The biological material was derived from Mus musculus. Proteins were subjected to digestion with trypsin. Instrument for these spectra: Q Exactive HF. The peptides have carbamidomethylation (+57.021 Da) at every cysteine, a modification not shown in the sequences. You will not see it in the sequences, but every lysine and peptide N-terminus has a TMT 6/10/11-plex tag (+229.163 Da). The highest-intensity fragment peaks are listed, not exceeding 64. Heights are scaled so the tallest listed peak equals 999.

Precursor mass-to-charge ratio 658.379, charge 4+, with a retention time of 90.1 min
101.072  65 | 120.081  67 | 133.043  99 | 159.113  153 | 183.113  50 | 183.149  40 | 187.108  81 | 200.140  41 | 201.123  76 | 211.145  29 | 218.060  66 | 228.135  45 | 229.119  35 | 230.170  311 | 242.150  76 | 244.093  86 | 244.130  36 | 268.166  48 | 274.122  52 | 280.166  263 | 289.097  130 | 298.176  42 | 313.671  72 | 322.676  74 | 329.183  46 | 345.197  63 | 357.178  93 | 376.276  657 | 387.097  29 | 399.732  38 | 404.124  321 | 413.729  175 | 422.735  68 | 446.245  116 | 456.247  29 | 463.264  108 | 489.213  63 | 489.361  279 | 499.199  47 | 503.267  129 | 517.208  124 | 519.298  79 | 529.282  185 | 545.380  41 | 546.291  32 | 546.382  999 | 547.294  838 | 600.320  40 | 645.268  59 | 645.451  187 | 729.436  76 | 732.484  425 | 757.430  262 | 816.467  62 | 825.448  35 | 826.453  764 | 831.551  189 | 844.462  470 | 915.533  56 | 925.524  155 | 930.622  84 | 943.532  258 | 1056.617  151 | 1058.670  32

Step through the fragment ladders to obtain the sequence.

Since the precursor at m/z 658.379 has charge 4+, its neutral mass is 2629.487 Da.

y-ion ladder, read starting at the C-terminus, from H2O plus a proton (19.018):
y1 376.276: +357.258 = K(+229.16)
y2 489.361: +113.085 = L/I
y3 546.382: +57.021 = G
y4 645.451: +99.069 = V
y5 732.484: +87.033 = S
y6 831.551: +99.067 = V
y7 930.622: +99.071 = V
y8 1058.670: +128.048 = Q
Gap from the last y ion to MH+: 1571.82 = a gap that this step does not resolve

The b ladder begins at 1.007 (a proton) and is read from the N-terminus:
b1 345.197: +344.190 = D with the terminal +229.16
b2 446.245: +101.048 = T
b3 547.294: +101.049 = T
b5 757.430: +210.136 = possibly L/I + P
b6 844.462: +87.032 = S
b7 943.532: +99.070 = V
b8 1056.617: +113.085 = L/I

Between the cleavages of b 1056.617 and y 1058.670, by the precursor mass: 516.21 = a gap that this step does not resolve

Together the steps give DTT<gap 210.136>SVL<gap 516.21>QVVSVGLK, with each open stretch written as its mass. Each L may be isoleucine.

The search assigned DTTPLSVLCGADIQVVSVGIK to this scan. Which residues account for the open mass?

210.136 = PL (calculated 210.137)
516.21 = C(cam)GADI (calculated 516.200)
The whole peptide comes to 2629.477 Da, against 2629.487 measured.

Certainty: almost certain
Fragment annotation:
- y3, 546.38
- b3, 547.29
- b6-H2O, 826.45
- y1, 376.28
- b6, 844.46
- y5, 732.48
- CGAD internal, 404.12
- intact tag, 230.17
- y2, 489.36
- PLS-H2O internal, 280.17
- b5, 757.43
- b7, 943.53
- y6, 831.55
- y4, 645.45
- b3-H2O, 529.28
- b7-H2O, 925.52
- SV-CO internal, 159.11
- b8, 1056.62
- CGA internal, 289.10
- b2, 446.25
- C(cam) immonium, 133.04
- DIQ internal, 357.18
- GAD internal, 244.09
- y7, 930.62
- SV internal, 187.11
- a3, 519.30
- IQ internal, 242.15
- LS internal, 201.12
- a5, 729.44
- CG internal, 218.06
- Q immonium, 101.07
- b1, 345.20
- a6, 816.47
- a7, 915.53
- LC internal, 274.12
- LS-H2O internal, 183.11
- QV internal, 228.14
- PLS internal, 298.18
- QV-CO internal, 200.14
- PL-CO internal, 183.15
- SVG internal, 244.13
- DI internal, 229.12
- y8, 1058.67
- DIQV internal, 456.25
- PL internal, 211.15